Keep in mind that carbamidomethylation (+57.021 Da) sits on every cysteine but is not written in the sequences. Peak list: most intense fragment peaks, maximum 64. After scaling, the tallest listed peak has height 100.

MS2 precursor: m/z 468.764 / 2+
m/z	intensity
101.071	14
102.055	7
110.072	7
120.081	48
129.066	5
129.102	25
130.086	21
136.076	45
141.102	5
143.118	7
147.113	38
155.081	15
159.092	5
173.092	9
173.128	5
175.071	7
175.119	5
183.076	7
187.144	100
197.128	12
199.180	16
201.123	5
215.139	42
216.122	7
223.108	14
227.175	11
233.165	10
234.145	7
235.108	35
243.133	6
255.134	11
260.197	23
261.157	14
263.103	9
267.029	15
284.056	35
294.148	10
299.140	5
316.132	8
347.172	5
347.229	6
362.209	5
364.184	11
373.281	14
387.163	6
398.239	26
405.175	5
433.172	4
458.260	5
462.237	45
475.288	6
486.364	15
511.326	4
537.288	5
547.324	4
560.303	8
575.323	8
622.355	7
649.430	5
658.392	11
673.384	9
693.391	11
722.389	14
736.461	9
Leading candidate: TLFLPAM(ox)K
Confidence in the match: 0.99
Matched intensity: 48%
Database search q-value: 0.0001
Protein: AP complex subunit beta (ap1b1, A0A8M2BCE3)
Location: 767-774
Taxon: Danio rerio
Precursor neutral mass: 935.513 Da
Stretches of unproven order: T1-L2, P5-A6
Peak assignments: {"120.081": "imm F", "129.102": "y1-H2O+", "130.086": "y1-NH3+", "147.113": "y1+", "187.144": "a2+", "197.128": "b2-H2O+", "215.139": "b2+", "223.108": "y4-NH3++", "294.148": "y2+", "316.132": "int. PAM(ox)", "347.172": "y3-H2O+", "362.209": "b3+", "398.239": "y4-CH4SO+", "462.237": "y4+", "475.288": "b4+", "511.326": "y5-CH4SO+", "575.323": "y5+", "658.392": "y6-CH4SO+", "722.389": "y6+"}

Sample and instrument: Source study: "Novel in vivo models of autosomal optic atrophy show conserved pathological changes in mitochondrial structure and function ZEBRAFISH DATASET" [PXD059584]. Material from Danio rerio was analysed. Experimental condition: material: larval heads. For digestion, trypsin was used. Recorded on Q Exactive. The peak lists were processed by MaxQuant, which moves fragments of known charge to their 1+ m/z.